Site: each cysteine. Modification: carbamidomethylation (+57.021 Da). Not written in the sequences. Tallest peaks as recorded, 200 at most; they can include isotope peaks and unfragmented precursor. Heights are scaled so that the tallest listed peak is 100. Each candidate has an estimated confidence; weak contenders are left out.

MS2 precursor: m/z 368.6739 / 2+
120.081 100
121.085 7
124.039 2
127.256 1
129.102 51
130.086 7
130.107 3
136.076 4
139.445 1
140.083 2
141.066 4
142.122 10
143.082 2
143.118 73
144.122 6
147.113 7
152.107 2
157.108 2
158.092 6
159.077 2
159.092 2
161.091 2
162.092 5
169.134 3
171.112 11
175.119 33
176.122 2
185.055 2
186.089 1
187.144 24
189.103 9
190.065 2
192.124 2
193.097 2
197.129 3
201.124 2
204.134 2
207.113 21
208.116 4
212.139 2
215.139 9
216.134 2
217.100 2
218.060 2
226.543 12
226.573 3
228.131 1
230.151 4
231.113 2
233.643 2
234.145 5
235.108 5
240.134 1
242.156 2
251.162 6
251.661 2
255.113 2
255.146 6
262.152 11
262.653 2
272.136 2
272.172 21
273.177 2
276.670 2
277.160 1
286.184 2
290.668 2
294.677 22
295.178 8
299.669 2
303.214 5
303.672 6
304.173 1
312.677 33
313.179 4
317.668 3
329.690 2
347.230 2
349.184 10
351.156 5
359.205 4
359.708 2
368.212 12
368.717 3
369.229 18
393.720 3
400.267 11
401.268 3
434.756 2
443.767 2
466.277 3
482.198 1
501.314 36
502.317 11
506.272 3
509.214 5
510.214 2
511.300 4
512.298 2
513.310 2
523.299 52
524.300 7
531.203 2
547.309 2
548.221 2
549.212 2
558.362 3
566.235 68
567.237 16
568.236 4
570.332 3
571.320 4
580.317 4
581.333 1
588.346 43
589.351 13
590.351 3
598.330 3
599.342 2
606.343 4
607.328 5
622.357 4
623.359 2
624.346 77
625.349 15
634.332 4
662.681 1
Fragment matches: y1 +R = 175.12 | y2 +S = 262.15 | y3 +S = 349.18 | y4 +C = 509.21 | y4++ = 255.11 | y5 +G = 566.24 | b2 +GI = 171.11 | b3 +G = 228.13 | y1-H2O = 157.11 | y1-NH3 = 158.09 | y5-H2O = 548.22 | y5-NH3 = 549.21 | a2 = 143.12 | a2 iso1 = 144.12 | y1 iso1 = 176.12 | y4 iso1 = 510.21 | y5 iso1 = 567.24 | y5 iso2 = 568.24
Interpretation: GIGCSSR - highly likely
Modifications: only the fixed ones; Elemental formula: C27H49N11O11S; Precursor error: -0.2 ppm; Cleavages seen: 5 of 6; Protein match: 2-oxoacid:ferredoxin oxidoreductase, beta subunit (Ferpe_1137, H9UCJ5); Position in protein: 51-57; Peptide ends: one end was not made by the enzyme; Order taken from the database: G1-I2

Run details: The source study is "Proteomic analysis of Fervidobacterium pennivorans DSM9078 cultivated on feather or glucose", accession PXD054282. The sample was prepared from Fervidobacterium pennivorans DSM 9078. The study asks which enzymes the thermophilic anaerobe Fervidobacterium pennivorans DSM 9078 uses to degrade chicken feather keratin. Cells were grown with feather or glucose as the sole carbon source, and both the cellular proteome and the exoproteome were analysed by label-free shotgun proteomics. The peptides result from digestion with trypsin. These spectra were measured on Orbitrap Exploris 480.